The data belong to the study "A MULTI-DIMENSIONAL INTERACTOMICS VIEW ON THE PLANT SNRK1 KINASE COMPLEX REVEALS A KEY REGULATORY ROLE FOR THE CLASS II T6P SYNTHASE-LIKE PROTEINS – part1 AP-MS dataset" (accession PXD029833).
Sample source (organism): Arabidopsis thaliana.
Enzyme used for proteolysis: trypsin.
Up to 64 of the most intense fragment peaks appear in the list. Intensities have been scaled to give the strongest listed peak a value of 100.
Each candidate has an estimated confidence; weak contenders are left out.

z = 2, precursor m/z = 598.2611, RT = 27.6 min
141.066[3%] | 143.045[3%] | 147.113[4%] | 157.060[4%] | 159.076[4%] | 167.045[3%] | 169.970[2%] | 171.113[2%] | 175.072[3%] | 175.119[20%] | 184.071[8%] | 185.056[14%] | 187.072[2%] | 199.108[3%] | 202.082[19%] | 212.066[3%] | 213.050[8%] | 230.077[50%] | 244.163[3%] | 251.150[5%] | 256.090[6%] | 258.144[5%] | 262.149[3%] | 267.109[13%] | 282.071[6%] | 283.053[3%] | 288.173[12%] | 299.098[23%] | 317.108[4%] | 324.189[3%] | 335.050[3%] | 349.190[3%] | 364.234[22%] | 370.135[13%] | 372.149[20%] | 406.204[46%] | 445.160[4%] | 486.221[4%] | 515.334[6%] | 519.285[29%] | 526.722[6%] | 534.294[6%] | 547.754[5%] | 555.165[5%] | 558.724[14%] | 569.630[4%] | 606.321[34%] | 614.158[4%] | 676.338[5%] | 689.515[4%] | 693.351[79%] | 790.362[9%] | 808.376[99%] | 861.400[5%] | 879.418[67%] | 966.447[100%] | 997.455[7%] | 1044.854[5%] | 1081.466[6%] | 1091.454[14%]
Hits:
- NDSADSSIGSSR | 0.99
Modified residues: none | Theoretical neutral mass: 1194.5113 Da | Mass error: -3.0 ppm | Intensity explained: 74% | Bonds covered: 10 of 11 | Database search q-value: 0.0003
What each peak is:
- 141.066: int(SA-H2O)
- 157.060: int(SS-H2O)
- 159.076: int(SA)
- 171.113: int(IG)
- 175.072: int(SS)
- 175.119: y1
- 187.072: int(AD)
- 202.082: a2
- 212.066: b2-H2O
- 213.050: b2-NH3
- 230.077: b2
- 258.144: int(SIG)
- 262.149: y2
- 299.098: b3-H2O
- 317.108: b3
- 370.135: b4-H2O
- 406.204: y4
- 519.285: y5
- 606.321: y6
- 693.351: y7
- 790.362: y8-H2O
- 808.376: y8
- 861.400: y9-H2O
- 879.418: y9
- 966.447: y10
- 1081.466: y11